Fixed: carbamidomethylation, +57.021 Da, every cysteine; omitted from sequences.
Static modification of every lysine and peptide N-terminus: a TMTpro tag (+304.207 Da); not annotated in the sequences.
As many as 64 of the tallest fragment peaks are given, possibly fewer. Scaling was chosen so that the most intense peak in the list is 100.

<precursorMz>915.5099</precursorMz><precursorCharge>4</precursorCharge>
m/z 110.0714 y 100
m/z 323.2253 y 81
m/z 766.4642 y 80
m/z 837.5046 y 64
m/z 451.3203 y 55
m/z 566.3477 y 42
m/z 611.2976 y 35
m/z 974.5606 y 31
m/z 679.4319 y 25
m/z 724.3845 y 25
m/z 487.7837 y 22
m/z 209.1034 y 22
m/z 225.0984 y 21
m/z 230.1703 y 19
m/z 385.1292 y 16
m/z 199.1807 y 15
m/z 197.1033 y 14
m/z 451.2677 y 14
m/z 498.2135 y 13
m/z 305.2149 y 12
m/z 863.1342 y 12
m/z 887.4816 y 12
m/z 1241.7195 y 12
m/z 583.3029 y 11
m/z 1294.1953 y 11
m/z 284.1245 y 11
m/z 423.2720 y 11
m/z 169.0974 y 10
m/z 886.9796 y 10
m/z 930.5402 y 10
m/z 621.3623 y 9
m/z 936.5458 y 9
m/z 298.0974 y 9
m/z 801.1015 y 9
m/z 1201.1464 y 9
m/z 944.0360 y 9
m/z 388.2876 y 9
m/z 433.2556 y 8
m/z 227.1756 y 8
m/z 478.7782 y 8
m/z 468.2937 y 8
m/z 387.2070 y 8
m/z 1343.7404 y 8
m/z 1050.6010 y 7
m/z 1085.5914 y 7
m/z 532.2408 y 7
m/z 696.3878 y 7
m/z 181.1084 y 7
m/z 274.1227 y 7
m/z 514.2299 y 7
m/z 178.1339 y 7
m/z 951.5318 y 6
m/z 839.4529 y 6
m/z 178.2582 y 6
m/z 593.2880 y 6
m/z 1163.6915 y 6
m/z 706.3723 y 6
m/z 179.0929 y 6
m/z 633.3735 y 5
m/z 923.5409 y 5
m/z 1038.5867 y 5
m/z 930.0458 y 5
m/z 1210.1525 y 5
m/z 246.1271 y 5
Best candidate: LLSHCLLVTLASHHPADFTPAVHASLDK
Estimated confidence: 0.90
Formula: C153[13C]14H266N40[15N]4O45S; Error: +4.2 ppm; Cleavages seen: 9 of 27; Residues the ladder does not order: L1-H14, P15-D17, F18-T19, P20-V22
What each peak is:
H immonium	110.0714
PA internal	169.0974
HA-CO internal	181.1084
SH-CO internal	197.1033
LL-CO internal	199.1807
HA internal	209.1034
SH internal	225.0984
LL internal	227.1756
CL-CO internal	246.1271
CL internal	274.1227
PAD internal	284.1245
HC internal	298.0974
cleaved tag	305.2149
SHC internal	385.1292
CLL internal	387.2070
y1	451.3203
y6-H2O++	478.7782
y6++	487.7837
LSHC internal	498.2135
PADFT internal	532.2408
y2	566.3477
y9++	621.3623
y3	679.4319
y4	766.4642
y5	837.5046
y14++	886.9796
y14++ isotope	887.4816
b14++	944.0360
y6	974.5606
b17++	1085.5914
y9	1241.7195

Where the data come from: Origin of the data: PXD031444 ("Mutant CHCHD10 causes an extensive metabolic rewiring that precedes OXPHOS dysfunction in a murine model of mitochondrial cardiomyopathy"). Organism: Mus musculus. Experimental condition: material: heart. For digestion, trypsin was used. The measurements used Orbitrap Fusion Lumos as the mass spectrometer and HCD for fragmentation.